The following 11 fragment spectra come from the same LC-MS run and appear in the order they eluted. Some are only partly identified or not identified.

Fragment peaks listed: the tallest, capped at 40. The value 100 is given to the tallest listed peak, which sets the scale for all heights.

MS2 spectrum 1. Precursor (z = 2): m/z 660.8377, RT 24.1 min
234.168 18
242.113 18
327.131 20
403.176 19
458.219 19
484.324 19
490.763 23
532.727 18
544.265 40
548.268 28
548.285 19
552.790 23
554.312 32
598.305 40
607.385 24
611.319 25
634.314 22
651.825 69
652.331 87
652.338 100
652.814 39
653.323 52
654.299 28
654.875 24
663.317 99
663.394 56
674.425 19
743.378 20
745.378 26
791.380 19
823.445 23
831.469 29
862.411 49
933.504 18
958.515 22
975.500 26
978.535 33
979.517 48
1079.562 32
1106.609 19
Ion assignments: no ion series assigned
Putative peptide: no reliable match

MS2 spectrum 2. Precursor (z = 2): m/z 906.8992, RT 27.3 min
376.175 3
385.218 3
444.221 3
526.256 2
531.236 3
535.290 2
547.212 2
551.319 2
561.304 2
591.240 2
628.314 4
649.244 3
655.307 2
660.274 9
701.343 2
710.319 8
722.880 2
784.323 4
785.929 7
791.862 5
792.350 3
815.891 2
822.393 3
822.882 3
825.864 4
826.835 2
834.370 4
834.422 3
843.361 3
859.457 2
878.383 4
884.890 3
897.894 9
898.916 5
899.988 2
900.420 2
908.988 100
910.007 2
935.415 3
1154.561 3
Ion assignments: 385.22 [y3] | 531.24 [b4] | 660.27 [b5] | 710.32 [y12²⁺] | 791.86 [y13²⁺] | 878.38 [b7] | 897.89 [parent-H2O²⁺] | 935.42 [y8]
Putative peptide: (+26)-FGYHEFASNYADHTK 0.35

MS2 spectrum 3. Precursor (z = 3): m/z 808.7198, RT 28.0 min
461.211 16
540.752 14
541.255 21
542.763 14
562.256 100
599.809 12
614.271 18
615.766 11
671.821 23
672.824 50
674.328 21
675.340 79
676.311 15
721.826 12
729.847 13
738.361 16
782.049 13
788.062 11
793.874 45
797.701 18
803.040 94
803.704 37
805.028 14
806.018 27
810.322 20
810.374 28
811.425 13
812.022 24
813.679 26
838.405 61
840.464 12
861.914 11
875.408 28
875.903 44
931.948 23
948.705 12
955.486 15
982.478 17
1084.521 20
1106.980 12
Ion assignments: 461.21 [y4] | 540.75 [y9²⁺] | 542.76 [b9²⁺] | 562.26 [y5] | 614.27 [y10²⁺] | 672.82 [b11²⁺] | 675.34 [y6] | 729.85 [b12²⁺] | 793.87 [b13²⁺] | 803.04 [parent-NH3³⁺] | 838.41 [y7] | 840.46 [b7] | 875.41 [b14²⁺] | 875.90 [b14²⁺+i] | 931.95 [b15²⁺] | 955.49 [b8] | 982.48 [b16²⁺] | 1084.52 [b9]
Putative peptide: IVLRDENDELM(ox)NQYLTNN(deam)GR 0.85 or IVLRDENDELM(ox)NQYLTN(deam)NGR 0.10
Same sequence; the site is what is uncertain.
Elemental formula: C100H162N30O38S; Bonds covered: 10 of 19

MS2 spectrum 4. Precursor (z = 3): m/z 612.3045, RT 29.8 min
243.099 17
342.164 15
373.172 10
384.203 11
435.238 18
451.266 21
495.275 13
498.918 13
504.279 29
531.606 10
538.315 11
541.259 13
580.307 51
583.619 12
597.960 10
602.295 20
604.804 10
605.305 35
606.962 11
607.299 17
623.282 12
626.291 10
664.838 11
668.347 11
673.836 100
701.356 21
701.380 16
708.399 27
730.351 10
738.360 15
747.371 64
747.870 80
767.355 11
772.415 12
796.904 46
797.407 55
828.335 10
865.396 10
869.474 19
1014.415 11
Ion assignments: 243.10 [b2] | 342.16 [b3] | 384.20 [VFH internal] | 451.27 [y3] | 495.28 [y8-H2O²⁺] | 504.28 [y8²⁺] | 531.61 [y13³⁺] | 580.31 [y4] | 605.31 [y10²⁺] | 626.29 [b5] | 664.84 [y11-H2O²⁺] | 673.84 [y11²⁺] | 708.40 [y5] | 738.36 [y12-H2O²⁺] | 747.37 [y12²⁺] | 747.87 [y12²⁺+i] | 796.90 [y13²⁺] | 797.41 [y13²⁺+i] | 1014.42 [b9]
Putative peptide: (+26)-SEVFHSDEGLKEYIR 0.70

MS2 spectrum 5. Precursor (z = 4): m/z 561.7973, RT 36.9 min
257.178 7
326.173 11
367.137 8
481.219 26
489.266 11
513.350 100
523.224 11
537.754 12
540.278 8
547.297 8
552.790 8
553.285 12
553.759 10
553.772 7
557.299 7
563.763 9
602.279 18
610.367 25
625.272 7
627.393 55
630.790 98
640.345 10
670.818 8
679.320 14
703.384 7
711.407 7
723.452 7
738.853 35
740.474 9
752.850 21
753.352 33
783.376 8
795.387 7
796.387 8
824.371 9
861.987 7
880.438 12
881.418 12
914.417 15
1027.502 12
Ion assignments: 257.18 [y4²⁺] | 367.14 [b3] | 481.22 [b9²⁺] | 513.35 [y4] | 523.22 [b5] | 537.75 [b10²⁺] | 557.30 [parent-H2O⁴⁺] | 602.28 [b11²⁺] | 610.37 [y5-NH3] | 627.39 [y5] | 630.79 [b12²⁺] | 679.32 [b13²⁺] | 723.45 [y6-NH3] | 740.47 [y6] | 752.85 [b14²⁺] | 753.35 [b14²⁺+i] | 824.37 [b8]
Putative peptide: HNN(deam)GVIGMHLEGPFLNPLKR 0.75 or HN(deam)NGVIGMHLEGPFLNPLKR 0.25
Same sequence; the site is what is uncertain.

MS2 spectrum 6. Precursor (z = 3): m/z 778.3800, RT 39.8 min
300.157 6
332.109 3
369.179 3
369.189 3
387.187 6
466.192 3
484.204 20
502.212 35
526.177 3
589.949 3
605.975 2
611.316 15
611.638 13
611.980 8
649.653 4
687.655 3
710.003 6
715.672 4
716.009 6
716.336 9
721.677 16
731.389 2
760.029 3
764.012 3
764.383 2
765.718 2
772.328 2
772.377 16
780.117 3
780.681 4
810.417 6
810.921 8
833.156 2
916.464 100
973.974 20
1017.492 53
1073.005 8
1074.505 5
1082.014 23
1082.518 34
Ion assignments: 300.16 [b3] | 332.11 [ESD internal] | 369.18 [b4-H2O] | 387.19 [b4] | 484.20 [b5-H2O] | 502.21 [b5] | 721.68 [y19³⁺] | 731.39 [y12²⁺] | 772.38 [parent-H2O³⁺] | 810.42 [y14²⁺] | 810.92 [y14²⁺+i] | 916.46 [y16²⁺] | 973.97 [y17²⁺] | 1017.49 [y18²⁺] | 1073.01 [y19-H2O²⁺] | 1082.01 [y19²⁺] | 1082.52 [y19²⁺+i]
Putative peptide: GLESDPN(deam)GTTFILNWDKPAEK 0.80

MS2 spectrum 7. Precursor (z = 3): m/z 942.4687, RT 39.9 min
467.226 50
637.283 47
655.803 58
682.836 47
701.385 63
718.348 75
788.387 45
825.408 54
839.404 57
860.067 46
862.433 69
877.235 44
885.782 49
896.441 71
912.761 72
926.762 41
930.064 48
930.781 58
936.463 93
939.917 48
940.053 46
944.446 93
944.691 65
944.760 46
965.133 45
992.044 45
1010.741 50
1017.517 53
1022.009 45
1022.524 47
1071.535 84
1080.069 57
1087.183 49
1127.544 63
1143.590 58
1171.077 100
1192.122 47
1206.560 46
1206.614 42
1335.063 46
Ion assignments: 467.23 [b6-H2O] | 682.84 [b15²⁺] | 701.39 [y7] | 718.35 [b16²⁺] | 839.40 [b18²⁺] | 896.44 [b19²⁺] | 936.46 [parent-H2O³⁺] | 1017.52 [y9-NH3] | 1022.01 [y19²⁺] | 1171.08 [y22²⁺] | 1206.56 [b24²⁺] | 1206.61 [y23²⁺]
Putative peptide: GPTASAGQLGATHSQALENWFAN(deam)TPGLK 0.50

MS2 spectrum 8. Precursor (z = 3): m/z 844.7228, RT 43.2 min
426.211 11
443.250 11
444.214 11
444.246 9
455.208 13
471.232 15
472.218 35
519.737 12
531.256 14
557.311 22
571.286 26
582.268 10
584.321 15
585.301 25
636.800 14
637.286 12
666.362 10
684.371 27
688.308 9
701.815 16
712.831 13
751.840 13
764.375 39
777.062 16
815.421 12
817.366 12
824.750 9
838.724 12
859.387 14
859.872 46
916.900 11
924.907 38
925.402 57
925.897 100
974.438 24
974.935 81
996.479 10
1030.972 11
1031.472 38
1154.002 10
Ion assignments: 472.22 [b4] | 557.31 [a5] | 585.30 [b5] | 666.36 [b6-H2O] | 684.37 [b6] | 701.82 [y13²⁺] | 764.38 [y7] | 815.42 [b7] | 838.72 [parent-H2O³⁺] | 859.39 [y16²⁺] | 924.91 [y17²⁺] | 925.40 [y17²⁺+i] | 925.90 [y17²⁺+2i] | 974.44 [y18²⁺] | 1030.97 [y19²⁺] | 1031.47 [b9]
Putative peptide: IN(deam)GWLVMSEVMYADGTPHPSNGR 0.60 or INGWLVMSEVMYADGTPHPSN(deam)GR 0.15
Same sequence; the site is what is uncertain.

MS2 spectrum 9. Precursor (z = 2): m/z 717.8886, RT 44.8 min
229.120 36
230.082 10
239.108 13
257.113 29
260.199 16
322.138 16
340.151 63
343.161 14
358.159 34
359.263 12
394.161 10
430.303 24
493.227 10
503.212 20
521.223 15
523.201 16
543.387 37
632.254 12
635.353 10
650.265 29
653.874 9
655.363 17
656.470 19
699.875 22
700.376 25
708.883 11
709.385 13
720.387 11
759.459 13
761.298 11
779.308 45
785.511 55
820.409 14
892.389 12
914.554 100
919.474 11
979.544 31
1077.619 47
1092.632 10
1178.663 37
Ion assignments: 229.12 [a2] | 257.11 [b2] | 260.20 [y2] | 340.15 [b3-H2O] | 358.16 [b3] | 359.26 [y3] | 394.16 [TYE internal] | 430.30 [y4] | 493.23 [a4] | 503.21 [b4-H2O] | 521.22 [b4] | 523.20 [TYEE internal] | 543.39 [y5] | 632.25 [b5-H2O] | 650.27 [b5] | 656.47 [y6] | 708.88 [parent-H2O²⁺] | 709.39 [parent-H2O²⁺+i] | 761.30 [b6-H2O] | 779.31 [b6] | 785.51 [y7] | 892.39 [b7] | 914.55 [y8] | 1077.62 [y9] | 1178.66 [y10]
Putative peptide: (+26)-ETTYEEILAVLK 0.90
Bonds covered: 9 of 11; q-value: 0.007

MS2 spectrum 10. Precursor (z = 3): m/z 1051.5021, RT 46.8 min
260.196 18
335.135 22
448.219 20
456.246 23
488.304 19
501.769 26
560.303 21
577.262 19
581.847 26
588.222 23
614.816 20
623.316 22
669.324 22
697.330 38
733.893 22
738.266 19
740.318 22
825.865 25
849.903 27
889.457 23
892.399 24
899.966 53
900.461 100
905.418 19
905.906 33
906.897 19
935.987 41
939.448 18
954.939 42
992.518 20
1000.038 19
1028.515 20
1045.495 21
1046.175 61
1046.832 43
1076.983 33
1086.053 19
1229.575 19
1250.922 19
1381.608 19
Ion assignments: 260.20 [y2] | 456.25 [IVNE internal] | 488.30 [y4] | 501.77 [y9²⁺] | 577.26 [b5] | 614.82 [y11-NH3²⁺] | 623.32 [y11²⁺] | 740.32 [b6] | 889.46 [y8] | 900.46 [y16²⁺] | 935.99 [y17²⁺] | 1045.50 [parent-H2O³⁺] | 1086.05 [y19²⁺]
Putative peptide: GNLEYYQNNWAPMNIVNELAN(deam)NTLDIK 0.45 or GNLEYYQNNWAPMNIVNELANN(deam)TLDIK 0.35
Same sequence; the site is what is uncertain.

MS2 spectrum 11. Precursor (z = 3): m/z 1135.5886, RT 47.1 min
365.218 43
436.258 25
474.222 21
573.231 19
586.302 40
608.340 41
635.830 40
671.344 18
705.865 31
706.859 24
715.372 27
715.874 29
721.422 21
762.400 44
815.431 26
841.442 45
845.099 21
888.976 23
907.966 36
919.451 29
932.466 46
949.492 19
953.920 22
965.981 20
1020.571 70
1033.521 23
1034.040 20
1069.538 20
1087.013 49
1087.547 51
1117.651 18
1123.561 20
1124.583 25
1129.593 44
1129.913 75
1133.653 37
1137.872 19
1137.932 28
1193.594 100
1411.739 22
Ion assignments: 365.22 [y3] | 436.26 [y4] | 608.34 [y6] | 635.83 [b12²⁺] | 671.34 [b13²⁺] | 705.87 [b14-H2O²⁺] | 721.42 [y7] | 762.40 [b15-H2O²⁺] | 841.44 [b17-H2O²⁺] | 907.97 [b18²⁺] | 932.47 [y18²⁺] | 1020.57 [y10] | 1069.54 [y31³⁺] | 1087.01 [b21²⁺] | 1124.58 [y22²⁺] | 1129.59 [parent-H2O³⁺] | 1129.91 [parent-NH3³⁺] | 1133.65 [y11]
Putative peptide: VVGSDSDKIQQIASISAN(deam)NDEVIGELIATAFAK 0.50 or VVGSDSDKIQQIASISANN(deam)DEVIGELIATAFAK 0.30 or VVGSDSDKIQQIASISANNDEVIGELIATAFAK at M+1 0.05

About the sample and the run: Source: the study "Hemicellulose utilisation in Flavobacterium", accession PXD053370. Sample species: Flavobacterium sp. F52. Conditions of this sample: strain: DSM2064 (UW101); material: whole cells; medium: minimal A medium with xyloglucan. The peptides result from digestion with trypsin. MS/MS acquired on Orbitrap Fusion.